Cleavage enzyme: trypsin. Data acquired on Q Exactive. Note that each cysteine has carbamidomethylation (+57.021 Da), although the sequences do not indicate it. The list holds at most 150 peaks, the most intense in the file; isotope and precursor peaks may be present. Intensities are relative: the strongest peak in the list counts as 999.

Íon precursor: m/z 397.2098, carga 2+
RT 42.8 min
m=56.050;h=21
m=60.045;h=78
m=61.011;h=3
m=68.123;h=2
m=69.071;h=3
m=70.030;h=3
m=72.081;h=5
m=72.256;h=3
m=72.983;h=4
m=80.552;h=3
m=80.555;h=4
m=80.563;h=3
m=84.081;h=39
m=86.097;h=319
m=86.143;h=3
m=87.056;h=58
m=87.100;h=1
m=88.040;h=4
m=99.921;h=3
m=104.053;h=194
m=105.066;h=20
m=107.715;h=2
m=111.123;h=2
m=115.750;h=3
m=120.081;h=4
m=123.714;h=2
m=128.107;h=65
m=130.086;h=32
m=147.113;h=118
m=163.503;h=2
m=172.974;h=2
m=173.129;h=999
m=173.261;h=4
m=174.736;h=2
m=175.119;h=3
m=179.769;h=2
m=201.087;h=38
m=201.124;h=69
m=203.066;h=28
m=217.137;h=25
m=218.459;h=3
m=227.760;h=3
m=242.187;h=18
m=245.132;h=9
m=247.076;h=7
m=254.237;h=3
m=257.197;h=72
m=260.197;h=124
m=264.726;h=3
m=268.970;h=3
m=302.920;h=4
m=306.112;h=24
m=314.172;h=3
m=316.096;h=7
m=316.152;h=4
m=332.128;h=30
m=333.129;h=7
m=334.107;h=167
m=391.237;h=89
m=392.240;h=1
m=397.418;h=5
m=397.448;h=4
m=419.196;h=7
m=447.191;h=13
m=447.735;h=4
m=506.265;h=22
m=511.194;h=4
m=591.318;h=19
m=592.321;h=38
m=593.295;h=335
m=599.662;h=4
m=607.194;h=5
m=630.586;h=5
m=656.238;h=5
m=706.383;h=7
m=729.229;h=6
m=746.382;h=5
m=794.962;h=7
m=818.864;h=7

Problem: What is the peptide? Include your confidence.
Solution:
- SISDMLK: 99%

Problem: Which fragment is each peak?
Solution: 147.113 y1+; 260.197 y2+; 391.237 y3+; 506.265 y4+; 593.295 y5+; 706.383 y6+; 201.124 b2+; 130.086 y1-NH3+; 242.187 y2-H2O+; 60.045 a1+; 173.129 a2+; 203.066 int. SD; 217.137 int. ML-CO; 245.132 int. ML; 247.076 int. DM; 316.096 int. SDM-H2O; 316.152 int. ISD; 334.107 int. SDM; 447.191 int. ISDM; 84.081 imm K-NH3; 86.097 imm L/I; 88.040 imm D; 104.053 imm M; 87.100 imm L/I M+1; 392.240 y3+ M+1